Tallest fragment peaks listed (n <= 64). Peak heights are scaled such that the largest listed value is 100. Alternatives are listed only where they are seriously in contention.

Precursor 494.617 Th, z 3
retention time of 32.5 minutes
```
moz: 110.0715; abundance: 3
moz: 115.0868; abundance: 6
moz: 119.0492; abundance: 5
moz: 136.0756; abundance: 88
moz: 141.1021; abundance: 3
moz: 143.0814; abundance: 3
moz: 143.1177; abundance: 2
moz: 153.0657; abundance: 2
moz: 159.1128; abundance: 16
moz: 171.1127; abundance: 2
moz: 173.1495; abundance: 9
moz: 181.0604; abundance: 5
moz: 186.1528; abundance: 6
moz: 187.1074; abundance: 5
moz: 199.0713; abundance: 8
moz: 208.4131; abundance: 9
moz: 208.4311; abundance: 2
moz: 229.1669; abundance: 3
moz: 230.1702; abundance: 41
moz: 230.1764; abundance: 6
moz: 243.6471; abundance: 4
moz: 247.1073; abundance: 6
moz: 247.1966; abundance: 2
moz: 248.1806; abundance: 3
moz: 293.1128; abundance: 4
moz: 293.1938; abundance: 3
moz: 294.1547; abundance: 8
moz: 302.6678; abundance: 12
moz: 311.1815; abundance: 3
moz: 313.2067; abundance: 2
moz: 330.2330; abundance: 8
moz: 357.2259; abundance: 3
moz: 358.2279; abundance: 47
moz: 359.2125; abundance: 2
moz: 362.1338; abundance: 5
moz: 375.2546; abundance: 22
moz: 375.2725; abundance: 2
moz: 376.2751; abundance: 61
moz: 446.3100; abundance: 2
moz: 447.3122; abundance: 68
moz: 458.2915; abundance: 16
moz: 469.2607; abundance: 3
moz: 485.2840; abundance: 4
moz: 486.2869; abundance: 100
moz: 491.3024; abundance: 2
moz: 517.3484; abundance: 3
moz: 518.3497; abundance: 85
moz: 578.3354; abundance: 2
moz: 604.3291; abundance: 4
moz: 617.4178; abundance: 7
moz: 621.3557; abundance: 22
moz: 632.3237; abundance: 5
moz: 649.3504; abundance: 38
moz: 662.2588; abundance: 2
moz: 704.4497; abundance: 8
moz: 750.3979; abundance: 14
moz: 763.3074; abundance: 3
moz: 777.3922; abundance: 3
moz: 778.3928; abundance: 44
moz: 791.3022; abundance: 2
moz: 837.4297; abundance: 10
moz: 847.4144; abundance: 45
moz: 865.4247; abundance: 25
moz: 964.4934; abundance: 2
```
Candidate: (tmt)-QQYESVAAK(tmt)
Chance of being right: 99%
Runners-up: n/a
PTMs: a TMT 6/10/11-plex tag on the N-terminus and a TMT 6/10/11-plex tag on K9 | Elemental formula: C60[13C]8H110N14[15N]2O20 | Monoisotopic mass: 1480.8291 Da | Share of listed intensity explained: 82% | Backbone bonds with an ion: 8 of 8 | Protein match: Vimentin (VIM, P08670) | Residues: 274-282 | Protein's organism: Homo sapiens | Stretches of unproven order: none
Fragment matches:
- b(2), 486.29
- Imm-Y, 136.08
- y(3), 518.35
- y(2), 447.31
- y(1), 376.28
- b(1), 358.23
- b(5)-H2O, 847.41
- b(4), 778.39
- intact tag, 230.17
- b(3), 649.35
- b(5), 865.42
- a(3), 621.36
- int. SV-CO, 159.11
- a(2), 458.29
- a(4), 750.40
- a(5), 837.43
- a(1), 330.23
- y(5), 704.45
- y(4), 617.42
- int. AA-CO, 115.09
- int. SV, 187.11
- b(3)-NH3, 632.32
- int. YE, 293.11
- int. AA, 143.08
- b(2)-NH3, 469.26
- int. VA, 171.11
- int. VA-CO, 143.12
- b(6), 964.49

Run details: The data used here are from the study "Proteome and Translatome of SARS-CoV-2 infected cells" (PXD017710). The sample comes from Homo sapiens. The sample: run type: fraction series; material: cells; fraction: 3. The proteins had been digested by trypsin. Instrument: Q Exactive HF, HCD.